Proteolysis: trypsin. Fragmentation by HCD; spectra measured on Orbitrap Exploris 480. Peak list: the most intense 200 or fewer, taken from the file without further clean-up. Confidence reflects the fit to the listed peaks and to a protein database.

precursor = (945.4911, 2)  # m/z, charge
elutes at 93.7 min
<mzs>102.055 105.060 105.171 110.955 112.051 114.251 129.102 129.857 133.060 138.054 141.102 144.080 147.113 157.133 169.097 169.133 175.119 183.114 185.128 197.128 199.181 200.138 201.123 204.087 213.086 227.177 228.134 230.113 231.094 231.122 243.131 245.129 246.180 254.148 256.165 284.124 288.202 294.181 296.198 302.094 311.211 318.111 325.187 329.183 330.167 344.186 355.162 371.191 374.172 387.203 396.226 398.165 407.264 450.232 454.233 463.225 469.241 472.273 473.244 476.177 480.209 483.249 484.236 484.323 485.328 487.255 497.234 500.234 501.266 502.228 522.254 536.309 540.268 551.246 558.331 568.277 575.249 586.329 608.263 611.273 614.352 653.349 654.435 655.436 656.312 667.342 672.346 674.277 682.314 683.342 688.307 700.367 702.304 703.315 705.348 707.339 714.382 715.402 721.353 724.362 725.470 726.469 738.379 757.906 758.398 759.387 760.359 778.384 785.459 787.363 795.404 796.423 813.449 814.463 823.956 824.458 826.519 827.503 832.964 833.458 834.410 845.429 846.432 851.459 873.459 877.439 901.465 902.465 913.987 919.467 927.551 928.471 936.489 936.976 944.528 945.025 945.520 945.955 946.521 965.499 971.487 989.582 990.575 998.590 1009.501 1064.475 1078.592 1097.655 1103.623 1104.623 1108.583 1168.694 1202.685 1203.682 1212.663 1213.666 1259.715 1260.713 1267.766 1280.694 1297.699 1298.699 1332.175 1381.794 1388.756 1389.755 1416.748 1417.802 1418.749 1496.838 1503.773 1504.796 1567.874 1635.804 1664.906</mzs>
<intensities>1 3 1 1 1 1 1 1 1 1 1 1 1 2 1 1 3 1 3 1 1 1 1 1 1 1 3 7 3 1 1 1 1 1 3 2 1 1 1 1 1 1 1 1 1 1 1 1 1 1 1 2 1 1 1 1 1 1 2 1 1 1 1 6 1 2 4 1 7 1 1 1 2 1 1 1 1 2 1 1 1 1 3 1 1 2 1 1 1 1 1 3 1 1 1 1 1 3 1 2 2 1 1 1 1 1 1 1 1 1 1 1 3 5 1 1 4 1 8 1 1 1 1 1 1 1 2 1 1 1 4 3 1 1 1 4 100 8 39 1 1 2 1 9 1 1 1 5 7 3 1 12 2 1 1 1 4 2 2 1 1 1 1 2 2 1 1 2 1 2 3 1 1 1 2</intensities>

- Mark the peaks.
  102.06 imm. E, 157.13 a2, 175.12 y1, 185.13 b2, 230.11 int TAG, 256.17 b3, 288.20 y2, 318.11 int AMD, 387.20 b4, 484.32 y4, 485.33 y4 M+1, 502.23 b5, 654.44 y6, 655.44 y6 M+1, 688.31 b7, 725.47 y7, 726.47 y7 M+1, 787.36 b8, 826.52 y8, 901.47 y17-NH3^2, 936.49 prec-H2O^2, 936.98 prec-NH3^2, 989.58 y9, 1064.48 b10, 1103.62 y10, 1104.62 y10 M+1, 1202.69 y11, 1203.68 y11 M+1, 1259.72 y12, 1260.71 y12 M+1, 1388.76 y13, 1389.76 y13 M+1, 1503.77 y14

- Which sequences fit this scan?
  ALAMDEGVNYTAGLPVIR, very strong, 99%